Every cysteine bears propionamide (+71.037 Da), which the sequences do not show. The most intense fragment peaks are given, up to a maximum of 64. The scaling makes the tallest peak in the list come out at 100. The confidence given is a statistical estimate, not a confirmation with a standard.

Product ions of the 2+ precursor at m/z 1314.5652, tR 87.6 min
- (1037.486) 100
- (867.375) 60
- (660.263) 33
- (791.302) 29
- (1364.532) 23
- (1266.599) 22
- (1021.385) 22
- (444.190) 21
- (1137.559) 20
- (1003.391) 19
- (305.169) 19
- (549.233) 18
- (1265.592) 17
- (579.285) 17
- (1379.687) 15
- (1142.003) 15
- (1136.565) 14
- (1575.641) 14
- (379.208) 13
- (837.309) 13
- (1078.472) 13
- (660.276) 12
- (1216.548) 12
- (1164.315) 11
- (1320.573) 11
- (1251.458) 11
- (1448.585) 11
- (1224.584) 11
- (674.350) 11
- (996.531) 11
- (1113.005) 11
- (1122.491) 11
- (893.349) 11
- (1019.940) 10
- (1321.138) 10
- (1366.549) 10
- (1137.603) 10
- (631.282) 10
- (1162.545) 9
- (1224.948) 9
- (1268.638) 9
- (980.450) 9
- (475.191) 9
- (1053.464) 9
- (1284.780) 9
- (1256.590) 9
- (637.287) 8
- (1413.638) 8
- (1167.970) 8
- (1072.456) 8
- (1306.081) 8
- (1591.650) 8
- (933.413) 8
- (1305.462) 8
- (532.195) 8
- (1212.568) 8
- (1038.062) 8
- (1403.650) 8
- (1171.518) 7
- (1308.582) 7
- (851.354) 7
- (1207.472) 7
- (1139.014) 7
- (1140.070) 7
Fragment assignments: 379.208 (y3 +GFR) | 579.285 (y5 +EA) | 867.375 (y7 +CN) | 980.450 (y8 +I) | 1037.486 (y9 +G) | 1136.565 (y10 +V) | 1265.592 (y11 +E) | 1142.003 (y20++) | 475.191 (b4) | 532.195 (b5 +G) | 660.263 (b6 +Q) | 791.302 (b7 +M) | 1021.385 (b9 +TE) | 1591.650 (b14) | 1003.391 (b9-H2O) | 1137.559 (y10 iso1) | 1266.599 (y11 iso1)
Proposed sequence: [Glu->pyro-Glu]-ESFEGQMTEDNIEVGICNEAGFR
Estimated confidence: 0.70
Not ruled out: none found

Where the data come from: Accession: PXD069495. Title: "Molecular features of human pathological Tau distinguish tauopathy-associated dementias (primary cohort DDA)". Organism of origin: Homo sapiens. Sample conditions: material: cerebral cortex; clinical group: chronic traumatic encephalopathy; extract: sarkosyl-insoluble fraction. The digest was prepared with trypsin. Acquisition was done on timsTOF Pro.